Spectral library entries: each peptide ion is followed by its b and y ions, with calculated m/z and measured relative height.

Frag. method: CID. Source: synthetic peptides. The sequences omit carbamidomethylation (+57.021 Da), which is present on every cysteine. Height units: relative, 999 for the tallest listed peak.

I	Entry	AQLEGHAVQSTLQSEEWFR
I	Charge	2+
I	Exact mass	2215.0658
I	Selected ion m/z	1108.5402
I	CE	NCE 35
    322.187 | 20 y_2
    499.251 | 39 b_5
    508.267 | 255 y_3
    618.323 | 59 b_12++
    636.310 | 333 b_6
    637.309 | 333 y_4
    707.347 | 568 b_7
    725.868 | 39 b_14++
    766.352 | 157 y_5
    790.889 | 39 y_13++
    806.416 | 666 b_8
    853.384 | 568 y_6
    859.418 | 215 y_14++
    887.929 | 353 y_15++
    934.474 | 431 b_9
    952.450 | 196 y_16++
    981.442 | 333 y_7
    1008.992 | 411 y_17++
    1021.506 | 98 b_10
    1073.022 | 59 y_18++
    1094.526 | 255 y_8
    1122.554 | 39 b_11
    1195.574 | 294 y_9
    1235.638 | 137 b_12
    1282.606 | 744 y_10
    1363.696 | 333 b_13
    1410.665 | 999 y_11
    1450.729 | 78 b_14
    1509.733 | 783 y_12
    1579.771 | 118 b_15
    1580.770 | 744 y_13
    1708.814 | 137 b_16
    1717.829 | 98 y_14
    1774.851 | 118 y_15
    1894.893 | 59 b_17
    1903.893 | 39 y_16

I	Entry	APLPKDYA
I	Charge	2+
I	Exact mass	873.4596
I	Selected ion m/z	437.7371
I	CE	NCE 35
    169.097 | 180 b_2
    253.118 | 50 y_2
    254.168 | 50 b_5++
    282.181 | 310 b_3
    297.150 | 20 y_5++
    353.692 | 320 y_6++
    379.234 | 120 b_4
    393.213 | 180 b_7++
    402.219 | 749 y_7++
    496.240 | 20 y_4
    593.293 | 999 y_5
    622.356 | 40 b_6
    706.377 | 350 y_6
    785.419 | 110 b_7
    803.430 | 30 y_7

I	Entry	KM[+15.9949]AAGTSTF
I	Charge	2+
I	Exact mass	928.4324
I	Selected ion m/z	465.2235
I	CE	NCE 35
    166.086 | 440 y_1
    267.134 | 270 y_2
    276.138 | 50 b_2
    347.175 | 120 b_3
    354.166 | 130 y_3
    382.684 | 130 b_8++
    418.212 | 180 b_4
    455.214 | 40 y_4
    475.233 | 30 b_5
    512.235 | 120 y_5
    576.281 | 260 b_6
    583.272 | 90 y_6
    654.309 | 70 y_7
    663.313 | 330 b_7
    764.361 | 999 b_8

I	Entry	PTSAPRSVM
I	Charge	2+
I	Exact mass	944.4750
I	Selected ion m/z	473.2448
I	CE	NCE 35
    150.058 | 60 y_1
    199.108 | 230 b_2
    286.140 | 40 b_3
    295.160 | 40 y_5++
    305.669 | 10 b_6++
    336.159 | 10 y_3
    349.185 | 20 b_7++
    357.177 | 150 b_4
    374.195 | 20 y_7++
    398.719 | 250 b_8++
    424.718 | 70 y_8++
    454.230 | 20 b_5
    492.260 | 10 y_4
    589.313 | 589 y_5
    610.331 | 20 b_6
    660.350 | 160 y_6
    697.363 | 10 b_7
    747.382 | 999 y_7
    796.431 | 140 b_8
    848.429 | 240 y_8

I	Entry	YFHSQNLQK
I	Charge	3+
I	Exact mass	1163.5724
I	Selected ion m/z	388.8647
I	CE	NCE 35
    147.113 | 150 y_1
    194.631 | 30 y_3++
    251.653 | 20 y_4++
    268.119 | 20 b_4++
    275.171 | 140 y_2
    311.139 | 40 b_2
    315.682 | 20 y_5++
    332.148 | 100 b_5++
    359.198 | 110 y_6++
    427.728 | 300 y_7++
    445.711 | 60 b_7++
    448.198 | 110 b_3
    501.262 | 999 y_8++
    502.298 | 450 y_4
    509.741 | 70 b_8++
    535.230 | 40 b_4
    630.357 | 20 y_5
    663.289 | 20 b_5
    717.389 | 40 y_6
    777.331 | 40 b_6
    890.416 | 20 b_7

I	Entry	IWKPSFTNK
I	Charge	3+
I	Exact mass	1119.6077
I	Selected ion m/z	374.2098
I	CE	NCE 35
    147.113 | 20 y_1
    255.140 | 10 y_4++
    261.156 | 30 y_2
    298.656 | 190 y_5++
    300.171 | 70 b_2
    347.182 | 20 y_6++
    362.203 | 140 y_3
    411.229 | 350 y_7++
    430.737 | 80 b_7++
    487.758 | 30 b_8++
    504.269 | 999 y_8++
    509.272 | 20 y_4
    693.357 | 310 y_6

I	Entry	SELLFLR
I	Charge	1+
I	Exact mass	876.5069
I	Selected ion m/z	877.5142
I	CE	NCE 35
    288.203 | 20 y_2
    330.166 | 140 b_3
    435.271 | 20 y_3
    443.250 | 90 b_4
    548.355 | 30 y_4
    590.318 | 70 b_5
    661.440 | 999 y_5
    703.403 | 30 b_6
    790.482 | 20 y_6

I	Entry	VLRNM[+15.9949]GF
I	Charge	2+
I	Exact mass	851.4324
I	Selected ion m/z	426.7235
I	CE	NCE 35
    166.086 | 230 y_1
    213.160 | 250 b_2
    223.108 | 250 y_2
    315.673 | 50 b_5++
    344.184 | 280 b_6++
    369.261 | 180 b_3
    370.143 | 120 y_3
    377.189 | 150 y_6++
    483.304 | 50 b_4
    484.186 | 110 y_4
    630.339 | 310 b_5
    640.287 | 999 y_5
    687.361 | 320 b_6
    753.371 | 190 y_6

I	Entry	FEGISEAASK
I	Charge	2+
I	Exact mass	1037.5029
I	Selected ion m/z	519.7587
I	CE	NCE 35
    277.118 | 390 b_2
    334.140 | 100 b_3
    376.219 | 30 y_4
    447.224 | 140 b_4
    505.262 | 50 y_5
    592.294 | 440 y_6
    663.298 | 20 b_6
    705.378 | 40 y_7
    762.399 | 999 y_8
    891.442 | 40 y_9
    892.405 | 20 b_9

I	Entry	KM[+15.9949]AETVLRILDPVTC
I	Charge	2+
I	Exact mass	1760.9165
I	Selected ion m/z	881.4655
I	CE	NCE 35
    280.096 | 180 y_2
    379.165 | 10 y_3
    395.212 | 20 b_7++
    476.217 | 689 y_4
    586.347 | 20 b_10++
    591.244 | 160 y_5
    593.337 | 10 y_10++
    643.860 | 130 y_11++
    676.333 | 20 b_6
    692.387 | 20 b_12++
    704.328 | 40 y_6
    741.921 | 300 b_13++
    789.417 | 30 b_7
    792.445 | 480 b_14++
    817.412 | 60 y_7
    945.519 | 50 b_8
    973.514 | 70 y_8
    1058.603 | 60 b_9
    1086.598 | 70 y_9
    1171.687 | 280 b_10
    1185.666 | 30 y_10
    1286.714 | 999 y_11
    1415.756 | 10 y_12
    1482.835 | 50 b_13
    1486.793 | 50 y_13
    1633.829 | 20 y_14